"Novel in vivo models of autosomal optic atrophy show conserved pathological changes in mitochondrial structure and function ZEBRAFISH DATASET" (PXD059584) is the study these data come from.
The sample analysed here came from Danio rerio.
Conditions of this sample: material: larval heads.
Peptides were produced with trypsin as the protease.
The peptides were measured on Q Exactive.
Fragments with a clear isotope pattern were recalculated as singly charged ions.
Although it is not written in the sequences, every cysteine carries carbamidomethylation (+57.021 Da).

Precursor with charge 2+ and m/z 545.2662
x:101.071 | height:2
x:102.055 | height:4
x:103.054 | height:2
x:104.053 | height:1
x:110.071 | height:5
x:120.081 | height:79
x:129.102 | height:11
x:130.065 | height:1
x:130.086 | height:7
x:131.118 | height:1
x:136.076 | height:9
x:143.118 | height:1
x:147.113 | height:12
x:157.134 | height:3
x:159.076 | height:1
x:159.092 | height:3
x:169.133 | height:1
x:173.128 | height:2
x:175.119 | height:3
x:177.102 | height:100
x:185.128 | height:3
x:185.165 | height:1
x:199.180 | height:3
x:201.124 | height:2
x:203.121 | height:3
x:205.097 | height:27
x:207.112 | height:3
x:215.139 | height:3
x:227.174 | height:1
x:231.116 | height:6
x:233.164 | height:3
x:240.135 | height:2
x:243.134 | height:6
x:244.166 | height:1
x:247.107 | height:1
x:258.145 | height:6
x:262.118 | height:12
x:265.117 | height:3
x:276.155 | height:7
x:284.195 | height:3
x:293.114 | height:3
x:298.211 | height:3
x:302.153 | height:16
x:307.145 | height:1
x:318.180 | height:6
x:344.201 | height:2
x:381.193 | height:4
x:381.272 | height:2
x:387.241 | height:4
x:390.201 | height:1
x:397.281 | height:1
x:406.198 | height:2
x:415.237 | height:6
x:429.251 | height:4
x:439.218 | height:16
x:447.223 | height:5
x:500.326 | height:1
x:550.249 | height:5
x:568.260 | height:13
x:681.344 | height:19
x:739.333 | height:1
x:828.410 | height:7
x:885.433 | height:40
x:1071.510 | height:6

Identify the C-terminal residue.
Lysine, i.e. K.

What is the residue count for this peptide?
Residue count: 9.

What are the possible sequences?
1. GFGFIEYEK 99%

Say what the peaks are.
102.055 immonium E; 120.081 immonium F; 129.102 y1-H2O; 130.086 y1-NH3; 136.076 immonium Y; 147.113 y1; 177.102 a2; 205.097 b2; 215.139 internal IE-CO; 243.134 internal IE; 258.145 y2-H2O; 262.118 b3; 265.117 internal EY-CO; 276.155 y2; 293.114 internal EY; 318.180 internal GFI; 390.201 internal FIE; 406.198 y6-NH3++; 439.218 y3; 447.223 internal GFIE; 550.249 y4-H2O; 568.260 y4; 681.344 y5; 828.410 y6; 885.433 y7

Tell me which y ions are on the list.
y1, y2, y3, y4, y5, y6 and y7.